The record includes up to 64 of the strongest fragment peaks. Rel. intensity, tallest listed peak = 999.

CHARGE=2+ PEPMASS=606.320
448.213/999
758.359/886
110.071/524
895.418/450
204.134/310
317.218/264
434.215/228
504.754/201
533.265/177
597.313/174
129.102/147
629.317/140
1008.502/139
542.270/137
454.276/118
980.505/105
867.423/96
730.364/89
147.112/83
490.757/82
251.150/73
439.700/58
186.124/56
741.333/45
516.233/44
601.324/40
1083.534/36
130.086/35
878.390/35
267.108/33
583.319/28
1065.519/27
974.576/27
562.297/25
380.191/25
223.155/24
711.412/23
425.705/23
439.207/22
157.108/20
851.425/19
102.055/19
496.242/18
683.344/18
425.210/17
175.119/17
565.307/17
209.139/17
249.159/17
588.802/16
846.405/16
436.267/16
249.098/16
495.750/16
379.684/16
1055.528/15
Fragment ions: y1 at 147.112, y2 at 204.134, y3 at 317.218, y4 at 454.276, y5 at 583.319, y9 at 1055.528, b4 at 516.233, b5 at 629.317, b6 at 758.359, b6^2 at 379.684, b7 at 895.418, b7^2 at 448.213, b8 at 1008.502, b8^2 at 504.754, b9 at 1065.519, b9^2 at 533.265, y1-H2O at 129.102, y1-NH3 at 130.086, y2-H2O at 186.124, y4-H2O at 436.267, y5-H2O at 565.307, b6-NH3 at 741.333, b7-NH3 at 878.390, b7-H2O^2 at 439.207, b7-NH3^2 at 439.700, b8-H2O^2 at 495.750, b8-NH3^2 at 496.242, a5 at 601.324, a6 at 730.364, a7 at 867.423, a8 at 980.505, parent-H2O^2 at 597.313, internal HL-CO at 223.155, internal EH-H2O at 249.098, internal HL at 251.150, internal EH at 267.108, internal LEH at 380.191, E immonium at 102.055, H immonium at 110.071
Top candidate: RC(cam)QALEHLGK (0.99)
Calculated mass: 1210.6241 Da | Matched intensity: 88% | Bond coverage: 7 of 9 | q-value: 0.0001 | Protein match: Protein unc-45 homolog B (UNC45B, Q8IWX7) | Position in protein: 83-92 | Protein's organism: Homo sapiens | Residues whose order the peaks leave open: C2-A4

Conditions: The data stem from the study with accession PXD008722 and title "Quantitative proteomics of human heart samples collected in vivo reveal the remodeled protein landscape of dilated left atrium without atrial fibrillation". Organism(s): Homo sapiens. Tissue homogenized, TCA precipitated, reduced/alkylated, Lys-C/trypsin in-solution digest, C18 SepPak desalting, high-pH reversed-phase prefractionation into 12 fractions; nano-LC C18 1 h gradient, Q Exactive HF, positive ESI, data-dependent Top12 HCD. Enzymatic digestion was performed using trypsin. Fragmented using HCD.